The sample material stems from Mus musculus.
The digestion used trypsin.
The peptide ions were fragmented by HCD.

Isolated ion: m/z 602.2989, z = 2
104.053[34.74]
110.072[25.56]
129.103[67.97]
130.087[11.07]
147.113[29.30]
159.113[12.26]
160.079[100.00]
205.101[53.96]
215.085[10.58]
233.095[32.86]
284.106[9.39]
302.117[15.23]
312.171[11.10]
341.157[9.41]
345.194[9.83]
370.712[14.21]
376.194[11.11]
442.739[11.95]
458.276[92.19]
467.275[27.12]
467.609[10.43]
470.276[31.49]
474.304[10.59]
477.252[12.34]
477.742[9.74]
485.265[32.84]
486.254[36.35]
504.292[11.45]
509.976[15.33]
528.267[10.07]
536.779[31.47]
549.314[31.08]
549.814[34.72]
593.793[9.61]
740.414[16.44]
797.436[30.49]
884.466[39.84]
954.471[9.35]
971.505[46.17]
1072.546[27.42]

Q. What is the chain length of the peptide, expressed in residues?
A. Peptide length = 11 residues.

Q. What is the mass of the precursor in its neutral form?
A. Take the m/z, subtract 1.00728, multiply what remains by 2, and you get 1202.583 Da.

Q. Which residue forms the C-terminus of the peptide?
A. K, that is, lysine.

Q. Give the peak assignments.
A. y1 +K 147.113, y4 +RNS 504.292, y6 +HV 740.414, y6(2+) 370.712, y7 +G 797.436, y8 +S 884.466, y8(2+) 442.739, y9 +S 971.505, y9(2+) 486.254, y10 +T 1072.546, y10(2+) 536.779, b2 +MT 233.095, y1-H2O 129.103, y1-NH3 130.087, y9-NH3 954.471, y9-H2O(2+) 477.252, y9-NH3(2+) 477.742, y10-NH3(2+) 528.267, b2-H2O 215.085, b3-H2O 302.117, a2 205.101, Imm-M 104.053, Imm-H 110.072

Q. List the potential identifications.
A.
1. MTSSGHVRNSK (0.99)